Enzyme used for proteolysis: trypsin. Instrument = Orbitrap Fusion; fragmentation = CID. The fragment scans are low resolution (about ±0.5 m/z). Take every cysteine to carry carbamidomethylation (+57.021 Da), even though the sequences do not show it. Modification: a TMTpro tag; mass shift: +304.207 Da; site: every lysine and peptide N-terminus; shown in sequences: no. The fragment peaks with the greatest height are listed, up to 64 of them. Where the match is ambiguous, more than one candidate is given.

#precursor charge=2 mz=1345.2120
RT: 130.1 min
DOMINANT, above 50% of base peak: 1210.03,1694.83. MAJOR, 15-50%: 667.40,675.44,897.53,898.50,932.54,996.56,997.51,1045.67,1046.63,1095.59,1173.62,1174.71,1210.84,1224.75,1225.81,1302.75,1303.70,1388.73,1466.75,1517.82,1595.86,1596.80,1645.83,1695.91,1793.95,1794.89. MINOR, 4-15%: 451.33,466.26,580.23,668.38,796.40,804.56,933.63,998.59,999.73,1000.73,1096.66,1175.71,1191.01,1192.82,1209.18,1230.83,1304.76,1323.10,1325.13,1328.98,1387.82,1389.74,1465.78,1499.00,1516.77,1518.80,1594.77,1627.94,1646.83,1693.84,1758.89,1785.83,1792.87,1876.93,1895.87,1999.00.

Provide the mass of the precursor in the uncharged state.
2688.409 Da, calculated as (m/z − 1.00728) × 2.

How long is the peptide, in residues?
17 residues.

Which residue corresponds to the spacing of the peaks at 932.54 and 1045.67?
Gap of 113.13 observed, consistent with residue mass 113.08 for leucine or isoleucine (L/I).

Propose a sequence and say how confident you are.
ELQQELQEYEVVTESEK
How sure: 99%

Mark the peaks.
- y1, 451.33
- y2, 580.23
- y3, 667.40
- y3 isotope, 668.38
- b3, 675.44
- y4, 796.40
- y5, 897.53
- y5 isotope, 898.50
- b5, 932.54
- b5 isotope, 933.63
- y6, 996.56
- y6 isotope, 997.51
- b6, 1045.67
- b6 isotope, 1046.63
- y7, 1095.59
- b7, 1173.62
- y8, 1224.75
- b8, 1302.75
- y9, 1387.82
- b9, 1465.78
- y10, 1516.77
- b10, 1594.77
- b11, 1693.84
- b12, 1792.87
- b13-17, 1876.93